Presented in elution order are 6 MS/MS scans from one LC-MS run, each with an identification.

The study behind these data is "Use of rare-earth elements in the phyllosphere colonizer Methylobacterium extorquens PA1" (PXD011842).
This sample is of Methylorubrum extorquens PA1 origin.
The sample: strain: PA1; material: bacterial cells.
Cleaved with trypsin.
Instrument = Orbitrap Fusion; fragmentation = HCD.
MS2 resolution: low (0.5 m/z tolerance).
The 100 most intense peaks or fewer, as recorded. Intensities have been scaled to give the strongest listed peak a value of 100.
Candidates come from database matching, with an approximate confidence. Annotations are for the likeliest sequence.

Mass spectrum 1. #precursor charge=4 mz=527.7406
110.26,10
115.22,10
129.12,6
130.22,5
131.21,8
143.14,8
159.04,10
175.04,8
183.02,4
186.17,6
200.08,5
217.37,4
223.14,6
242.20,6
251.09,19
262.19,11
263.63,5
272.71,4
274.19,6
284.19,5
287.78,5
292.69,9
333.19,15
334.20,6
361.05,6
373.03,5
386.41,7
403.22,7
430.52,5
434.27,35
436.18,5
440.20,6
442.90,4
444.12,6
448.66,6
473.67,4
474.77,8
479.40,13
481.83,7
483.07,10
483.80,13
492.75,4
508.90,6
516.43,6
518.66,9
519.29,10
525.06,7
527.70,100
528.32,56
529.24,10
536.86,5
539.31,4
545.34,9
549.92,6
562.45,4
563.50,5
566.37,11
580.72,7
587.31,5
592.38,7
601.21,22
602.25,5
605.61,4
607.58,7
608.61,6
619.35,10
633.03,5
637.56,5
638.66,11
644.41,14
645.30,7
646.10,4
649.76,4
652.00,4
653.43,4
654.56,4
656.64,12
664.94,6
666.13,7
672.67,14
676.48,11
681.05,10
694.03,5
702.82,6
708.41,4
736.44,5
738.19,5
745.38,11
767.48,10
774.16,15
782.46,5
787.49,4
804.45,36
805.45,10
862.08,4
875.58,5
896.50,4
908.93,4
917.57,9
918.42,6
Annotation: y(1) +R at 175.04 | y(2) +S at 262.19 | y(3) +A at 333.19 | y(4) +T at 434.27 | y(5) +Q at 562.45 | y(6) +G at 619.35 | y(13)++ at 664.94 | y(16)++ +AAH at 804.45 | y(17)++ +D at 862.08 | b(2) +AA at 143.14 | b(13)++ at 637.56 | b(14)++ +S at 681.05 | b(15)++ +E at 745.38 | b(16)++ +G at 774.16 | H immonium at 110.26
Suggested sequence: AAQDDAAHLHADGSEGQTASR [99%]
Chemical formula: C83H130N30O35
Calculated mass: 2106.9315 Da
Bond coverage: 12 of 20

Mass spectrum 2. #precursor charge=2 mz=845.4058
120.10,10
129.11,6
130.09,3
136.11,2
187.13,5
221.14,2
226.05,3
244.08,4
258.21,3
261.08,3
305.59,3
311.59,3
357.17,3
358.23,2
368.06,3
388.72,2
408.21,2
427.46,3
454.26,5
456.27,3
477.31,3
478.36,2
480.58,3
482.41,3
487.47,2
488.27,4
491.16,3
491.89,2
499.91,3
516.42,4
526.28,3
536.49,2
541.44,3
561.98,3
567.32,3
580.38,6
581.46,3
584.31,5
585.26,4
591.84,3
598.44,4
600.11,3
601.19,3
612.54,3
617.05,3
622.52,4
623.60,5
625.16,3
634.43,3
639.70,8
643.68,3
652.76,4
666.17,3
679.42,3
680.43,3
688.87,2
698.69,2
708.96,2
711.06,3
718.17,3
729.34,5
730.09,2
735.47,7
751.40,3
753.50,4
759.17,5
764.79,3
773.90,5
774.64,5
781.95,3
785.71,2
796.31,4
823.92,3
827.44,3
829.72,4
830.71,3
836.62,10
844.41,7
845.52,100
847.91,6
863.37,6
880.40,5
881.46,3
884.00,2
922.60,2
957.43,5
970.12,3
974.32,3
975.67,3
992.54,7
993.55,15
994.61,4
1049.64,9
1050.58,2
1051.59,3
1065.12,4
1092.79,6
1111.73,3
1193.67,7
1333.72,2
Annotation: y(4) at 491.16 | y(6) +ME at 751.40 | y(7) +E at 880.40 | y(8) +I at 993.55 | y(9) +V at 1092.79 | y(10) +T at 1193.67 | y(12)++ +FE at 735.47 | b(2) +YG at 221.14 | b(3) +F at 368.06 | b(5) +ET at 598.44 | y(1)-H2O at 129.11 | y(2)-H2O at 258.21 | b(5)-H2O at 580.38 | b(6)-H2O at 679.42 | prec-H2O++ at 836.62 | F immonium at 120.10 | y(7) 13C at 881.46 | y(8) 13C at 994.61
Suggested sequence: YGFETVIEMEKSEK [99%]
Chemical formula: C75H116N16O26S
Calculated mass: 1688.7967 Da
Bond coverage: 8 of 13

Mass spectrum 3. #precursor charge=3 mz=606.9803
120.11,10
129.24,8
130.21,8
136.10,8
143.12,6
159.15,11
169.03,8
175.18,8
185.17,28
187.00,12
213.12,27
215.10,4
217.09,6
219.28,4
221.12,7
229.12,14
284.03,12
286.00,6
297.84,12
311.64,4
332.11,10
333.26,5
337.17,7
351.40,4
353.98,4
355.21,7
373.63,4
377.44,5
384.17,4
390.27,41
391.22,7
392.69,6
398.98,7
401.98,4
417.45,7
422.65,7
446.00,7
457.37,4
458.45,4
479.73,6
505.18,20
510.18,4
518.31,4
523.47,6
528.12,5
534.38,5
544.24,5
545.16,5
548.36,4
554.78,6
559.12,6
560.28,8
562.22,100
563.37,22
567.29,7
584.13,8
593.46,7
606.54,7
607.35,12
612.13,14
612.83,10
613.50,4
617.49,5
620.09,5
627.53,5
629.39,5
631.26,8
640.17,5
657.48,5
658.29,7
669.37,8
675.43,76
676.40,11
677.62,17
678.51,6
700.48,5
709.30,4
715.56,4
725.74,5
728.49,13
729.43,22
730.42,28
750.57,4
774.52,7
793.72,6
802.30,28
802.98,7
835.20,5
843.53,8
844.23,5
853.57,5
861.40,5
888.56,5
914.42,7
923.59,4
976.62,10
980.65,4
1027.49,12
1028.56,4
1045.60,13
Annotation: y(1) +R at 175.18 | y(4) +GAS at 390.27 | y(5) +D at 505.18 | y(6) +G at 562.22 | y(7) +L at 675.43 | y(8) +V at 774.52 | y(9) +S at 861.40 | y(10) +D at 976.62 | b(2) +LV at 213.12 | b(6) at 567.29 | b(7) +Y at 730.42 | b(8) +I at 843.53 | b(10) +DS at 1045.60 | b(10)-H2O at 1027.49 | a(2) at 185.17 | Y immonium at 136.10 | y(4) 13C at 391.22 | y(6) 13C at 563.37 | y(7) 13C at 676.40 | b(10)-H2O 13C at 1028.56
Suggested sequence: LVADPAYIDSVLGDGASR [99%]
Chemical formula: C79H127N21O28
Calculated mass: 1817.9159 Da
Bond coverage: 11 of 17

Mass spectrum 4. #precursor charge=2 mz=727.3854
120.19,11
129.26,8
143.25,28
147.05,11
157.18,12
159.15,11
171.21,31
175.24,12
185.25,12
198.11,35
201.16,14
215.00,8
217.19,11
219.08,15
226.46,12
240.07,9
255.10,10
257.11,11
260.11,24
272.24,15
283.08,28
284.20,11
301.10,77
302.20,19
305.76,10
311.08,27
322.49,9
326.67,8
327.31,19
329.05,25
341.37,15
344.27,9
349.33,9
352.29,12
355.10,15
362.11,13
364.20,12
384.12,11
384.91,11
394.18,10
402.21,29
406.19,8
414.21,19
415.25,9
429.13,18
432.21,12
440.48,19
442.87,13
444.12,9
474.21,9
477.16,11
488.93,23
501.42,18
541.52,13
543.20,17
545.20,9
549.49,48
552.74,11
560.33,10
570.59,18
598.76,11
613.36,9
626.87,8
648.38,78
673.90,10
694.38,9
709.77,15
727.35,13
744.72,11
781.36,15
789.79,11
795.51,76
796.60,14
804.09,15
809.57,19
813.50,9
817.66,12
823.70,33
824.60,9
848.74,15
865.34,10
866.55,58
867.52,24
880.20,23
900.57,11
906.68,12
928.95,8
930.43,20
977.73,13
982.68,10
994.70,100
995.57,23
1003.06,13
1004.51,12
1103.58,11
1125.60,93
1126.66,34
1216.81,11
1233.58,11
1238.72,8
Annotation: y(1) +R at 175.24 | y(3) +NL at 402.21 | y(4) +F at 549.49 | y(5) +V at 648.38 | y(6) +F at 795.51 | y(7) +A at 866.55 | y(8) +Q at 994.70 | y(9) +M at 1125.60 | y(10) +I at 1238.72 | b(2) +GT at 159.15 | y(1)-H2O at 157.18 | b(3)-H2O at 198.11 | a(5) at 432.21 | F immonium at 120.19 | y(6) 13C at 796.60 | y(7) 13C at 867.52 | y(8) 13C at 995.57 | y(9) 13C at 1126.66
Suggested sequence: GTGIMQAFVFNLR [99%]
Chemical formula: C66H104N18O17S
Calculated mass: 1452.7548 Da
Bond coverage: 10 of 12

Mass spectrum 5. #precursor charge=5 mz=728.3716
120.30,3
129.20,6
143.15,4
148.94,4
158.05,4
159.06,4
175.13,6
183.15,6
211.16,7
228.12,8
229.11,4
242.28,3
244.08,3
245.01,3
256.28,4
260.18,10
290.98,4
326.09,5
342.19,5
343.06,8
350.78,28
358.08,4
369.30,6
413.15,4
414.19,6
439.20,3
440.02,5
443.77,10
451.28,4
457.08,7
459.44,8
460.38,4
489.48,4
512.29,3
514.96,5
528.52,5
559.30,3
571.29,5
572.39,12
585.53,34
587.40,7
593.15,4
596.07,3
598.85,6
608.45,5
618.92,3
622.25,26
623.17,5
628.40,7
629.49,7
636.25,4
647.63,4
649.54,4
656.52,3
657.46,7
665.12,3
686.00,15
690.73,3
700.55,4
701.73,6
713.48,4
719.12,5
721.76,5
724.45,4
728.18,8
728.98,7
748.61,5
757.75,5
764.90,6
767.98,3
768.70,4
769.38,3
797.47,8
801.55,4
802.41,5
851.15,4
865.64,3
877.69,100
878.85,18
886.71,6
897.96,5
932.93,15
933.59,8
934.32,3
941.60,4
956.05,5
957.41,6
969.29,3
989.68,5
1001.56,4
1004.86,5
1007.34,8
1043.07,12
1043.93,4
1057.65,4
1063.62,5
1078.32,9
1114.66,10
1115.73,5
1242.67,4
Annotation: y(1) +R at 175.13 | y(5) at 587.40 | y(6) +L at 700.55 | y(6)++ at 350.78 | y(8)++ +AD at 443.77 | y(9) +D at 1001.56 | y(10) +L at 1114.66 | y(16)++ at 877.69 | y(16)+++ at 585.53 | y(20)++ at 1078.32 | b(2) +LN at 228.12 | b(4) +DA at 414.19 | b(11)++ at 686.00 | y(7)-H2O at 797.47 | b(2)-NH3 at 211.16 | y(17)-NH3++ or y(17)-H2O++ at 932.93 | W immonium at 159.06 | y(10) 13C at 1115.73
Suggested sequence: LNDAGVWHYWQIAAMQPEDVAKLDADLKLNGR [99%]
Chemical formula: C163H249N45O48S
Calculated mass: 3636.8147 Da
Bond coverage: 11 of 31

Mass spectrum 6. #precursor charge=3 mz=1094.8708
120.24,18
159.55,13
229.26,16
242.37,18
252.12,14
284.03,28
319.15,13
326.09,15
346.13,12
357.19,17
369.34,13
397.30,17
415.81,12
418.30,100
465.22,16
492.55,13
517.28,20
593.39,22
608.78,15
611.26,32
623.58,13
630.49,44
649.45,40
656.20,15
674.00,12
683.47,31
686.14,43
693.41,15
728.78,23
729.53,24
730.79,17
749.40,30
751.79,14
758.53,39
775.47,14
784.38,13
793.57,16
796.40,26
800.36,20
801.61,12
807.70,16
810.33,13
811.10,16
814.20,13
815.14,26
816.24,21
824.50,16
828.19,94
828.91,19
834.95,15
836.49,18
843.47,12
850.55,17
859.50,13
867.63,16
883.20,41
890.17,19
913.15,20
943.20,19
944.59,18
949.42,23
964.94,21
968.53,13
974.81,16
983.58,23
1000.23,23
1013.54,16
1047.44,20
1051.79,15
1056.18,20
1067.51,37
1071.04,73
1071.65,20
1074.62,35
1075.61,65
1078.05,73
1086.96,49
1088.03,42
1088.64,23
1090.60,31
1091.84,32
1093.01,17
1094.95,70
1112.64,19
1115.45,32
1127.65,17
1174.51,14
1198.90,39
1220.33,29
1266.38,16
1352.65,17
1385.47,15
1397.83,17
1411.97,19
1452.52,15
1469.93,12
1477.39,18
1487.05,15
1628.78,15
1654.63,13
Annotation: y(4) at 418.30 | y(5) +V at 517.28 | y(6) +L at 630.49 | y(7) +V at 729.53 | y(16)++ at 828.19 | b(2) +ID at 229.26 | b(14)++ at 758.53 | b(15) +L at 1628.78 | b(15)++ at 815.14 | b(7)-H2O at 775.47 | b(17)-H2O++ at 890.17 | F immonium at 120.24
Suggested sequence: IDAMNFTLAHDDGNLPADLDEADVVLVGVSR [90%]
Chemical formula: C141H224N38O50S
Calculated mass: 3281.5874 Da
Bond coverage: 7 of 30